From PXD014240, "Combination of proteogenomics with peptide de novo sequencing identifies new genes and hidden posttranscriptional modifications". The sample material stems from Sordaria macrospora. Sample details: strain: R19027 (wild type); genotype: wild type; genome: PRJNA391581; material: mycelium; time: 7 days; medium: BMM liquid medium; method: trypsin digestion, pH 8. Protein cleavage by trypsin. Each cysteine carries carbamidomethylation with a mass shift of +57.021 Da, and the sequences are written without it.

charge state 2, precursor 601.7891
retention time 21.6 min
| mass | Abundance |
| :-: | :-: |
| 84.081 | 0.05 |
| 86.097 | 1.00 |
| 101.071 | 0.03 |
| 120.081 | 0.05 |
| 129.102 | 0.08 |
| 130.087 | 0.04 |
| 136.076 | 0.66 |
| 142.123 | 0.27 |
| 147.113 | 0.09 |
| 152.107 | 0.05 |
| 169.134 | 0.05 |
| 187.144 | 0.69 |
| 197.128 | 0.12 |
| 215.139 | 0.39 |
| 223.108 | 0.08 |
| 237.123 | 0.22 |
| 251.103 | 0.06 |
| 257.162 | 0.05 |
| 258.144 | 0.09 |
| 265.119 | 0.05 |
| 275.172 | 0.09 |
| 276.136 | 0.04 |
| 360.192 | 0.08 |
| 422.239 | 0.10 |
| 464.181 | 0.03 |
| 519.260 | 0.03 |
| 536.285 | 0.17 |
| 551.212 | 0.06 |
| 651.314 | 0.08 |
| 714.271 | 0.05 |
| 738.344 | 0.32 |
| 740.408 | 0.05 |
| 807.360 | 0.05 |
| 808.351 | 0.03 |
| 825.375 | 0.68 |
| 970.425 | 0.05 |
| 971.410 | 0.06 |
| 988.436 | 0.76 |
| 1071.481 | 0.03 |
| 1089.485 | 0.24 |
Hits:
1. ITYSSDNFQK (firm)
Calculated mass: 1201.5615 Da | Precursor mass error: +1.8 ppm | Share of listed intensity explained: 92% | Source protein: glutamine--tRNA ligase (SMACR_03036, A0A8S8ZTZ8) | Protein positions: 180-189
Fragment matches: 86.10 is L/I immonium, 988.44 is y8, 187.14 is a2, 825.38 is y7, 136.08 is Y immonium, 215.14 is b2, 738.34 is y6, 1089.49 is y9, 237.12 is internal TY-CO, 536.29 is y4, 197.13 is b2-H2O, 422.24 is y3, 258.14 is y2-NH3, 147.11 is y1, 275.17 is y2, 223.11 is internal YS-CO, 129.10 is y1-H2O, 360.19 is b3-H2O, 651.31 is y5, 971.41 is y8-NH3, 251.10 is internal YS, 970.43 is y8-H2O, 257.16 is y2-H2O, 807.36 is y7-H2O, 265.12 is internal TY, 84.08 is K-NH3 immonium, 120.08 is F immonium, 130.09 is y1-NH3, 276.14 is internal FQ, 808.35 is y7-NH3, 464.18 is internal SDNF, 1071.48 is y9-H2O, 101.07 is Q immonium, 519.26 is y4-NH3